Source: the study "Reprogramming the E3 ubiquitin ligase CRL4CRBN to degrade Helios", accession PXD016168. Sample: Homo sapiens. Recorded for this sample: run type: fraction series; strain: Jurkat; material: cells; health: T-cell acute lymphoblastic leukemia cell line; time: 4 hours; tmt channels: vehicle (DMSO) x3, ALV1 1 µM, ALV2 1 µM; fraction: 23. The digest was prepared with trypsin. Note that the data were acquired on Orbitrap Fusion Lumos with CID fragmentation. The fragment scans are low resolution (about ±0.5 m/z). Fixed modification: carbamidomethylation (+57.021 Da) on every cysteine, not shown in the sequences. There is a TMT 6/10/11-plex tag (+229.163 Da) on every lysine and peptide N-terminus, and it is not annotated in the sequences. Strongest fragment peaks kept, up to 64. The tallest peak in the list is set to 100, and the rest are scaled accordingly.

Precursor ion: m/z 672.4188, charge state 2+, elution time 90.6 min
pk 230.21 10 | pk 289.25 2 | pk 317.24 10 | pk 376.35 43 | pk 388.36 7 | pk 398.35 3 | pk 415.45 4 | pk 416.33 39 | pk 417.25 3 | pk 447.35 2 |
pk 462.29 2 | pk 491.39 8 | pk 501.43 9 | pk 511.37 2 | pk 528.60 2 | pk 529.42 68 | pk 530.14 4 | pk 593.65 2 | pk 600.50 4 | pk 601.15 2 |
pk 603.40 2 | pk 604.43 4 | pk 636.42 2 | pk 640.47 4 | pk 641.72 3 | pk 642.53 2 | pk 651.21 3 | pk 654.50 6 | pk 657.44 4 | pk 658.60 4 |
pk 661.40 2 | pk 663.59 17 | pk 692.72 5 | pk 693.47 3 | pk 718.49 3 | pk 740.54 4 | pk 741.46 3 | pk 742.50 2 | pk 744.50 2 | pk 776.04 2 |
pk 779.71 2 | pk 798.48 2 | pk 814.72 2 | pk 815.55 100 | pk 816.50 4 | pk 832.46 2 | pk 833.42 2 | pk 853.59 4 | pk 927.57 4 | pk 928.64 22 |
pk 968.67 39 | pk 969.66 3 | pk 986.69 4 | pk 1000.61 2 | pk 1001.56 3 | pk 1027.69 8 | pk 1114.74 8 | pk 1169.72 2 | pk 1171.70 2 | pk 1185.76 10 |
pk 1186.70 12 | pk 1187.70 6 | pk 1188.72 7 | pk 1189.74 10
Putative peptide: SVIPNIDK
ID confidence: high
Molecular formula: C55[13C]8H108N12[15N]2O17; Calculated mass: 1342.8226 Da; Error: +0.3 ppm; Cleavages seen: 7 of 7; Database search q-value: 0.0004; Source protein: A-kinase anchor protein 11 (AKAP11, Q9UKA4); Residues whose order the peaks leave open: none
Fragment assignments:
y1 376.35
y2 491.39
y3 604.43
y4 718.49
y5 815.55
y6 928.64
y7 1027.69
b1 317.24
b2 416.33
b3 529.42
b5 740.54
b6 853.59
b7 968.67
b2-H2O 398.35
b3-H2O 511.37
a1 289.25
a2 388.36
a3 501.43
prec-H2O 2+ 663.59
b2 isotope 417.25
y5 isotope 816.50
b7 isotope 969.66